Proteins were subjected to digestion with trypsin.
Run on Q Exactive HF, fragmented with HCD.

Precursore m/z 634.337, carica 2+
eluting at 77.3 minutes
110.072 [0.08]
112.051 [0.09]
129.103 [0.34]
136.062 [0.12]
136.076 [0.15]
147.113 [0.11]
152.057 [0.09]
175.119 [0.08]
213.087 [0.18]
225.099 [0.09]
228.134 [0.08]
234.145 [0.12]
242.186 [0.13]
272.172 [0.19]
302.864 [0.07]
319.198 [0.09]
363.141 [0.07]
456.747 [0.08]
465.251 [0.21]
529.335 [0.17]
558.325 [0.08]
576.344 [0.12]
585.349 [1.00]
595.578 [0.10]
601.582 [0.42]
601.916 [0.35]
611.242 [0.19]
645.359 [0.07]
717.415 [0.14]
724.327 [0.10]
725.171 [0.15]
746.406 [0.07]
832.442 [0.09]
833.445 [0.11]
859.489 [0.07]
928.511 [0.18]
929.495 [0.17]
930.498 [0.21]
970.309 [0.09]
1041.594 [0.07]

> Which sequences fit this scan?
1) KLS[Phospho]LTSPLNSK | 99%

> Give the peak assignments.
y1-18	129.103
y1	147.113
y2	234.145
b2	242.186
y5	558.325
prec-98^2	585.349
y6	645.359
y7	746.406
y8	859.489
y9-98	928.511
y10-98	1041.594

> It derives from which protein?
Ras-specific guanine nucleotide-releasing factor 2 (RASGRF2, O14827), residues 744 to 754.

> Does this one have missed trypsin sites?
The count is 1, after K1.

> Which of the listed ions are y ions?
y1, y2, y5, y6, y7 and y8.

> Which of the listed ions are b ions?
b2.